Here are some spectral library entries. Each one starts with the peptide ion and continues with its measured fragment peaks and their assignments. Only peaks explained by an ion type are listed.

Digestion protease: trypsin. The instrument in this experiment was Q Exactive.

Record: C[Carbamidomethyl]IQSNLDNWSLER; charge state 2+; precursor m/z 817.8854
101.071=4.4 Imm-Q
133.043=15.0 a(1)
175.119=15.4 y(1)
246.127=100.0 a(2)
274.122=19.8 b(2)
417.248=3.5 y(3)
504.276=10.7 y(4)
690.355=8.8 y(5)
804.387=24.3 y(6)
919.426=18.1 y(7)
1032.511=14.8 y(8)
1146.536=10.1 y(9)
1233.573=25.9 y(10)
1344.630=15.2 y(11)-NH3
1361.630=15.1 y(11)
Probability: 99%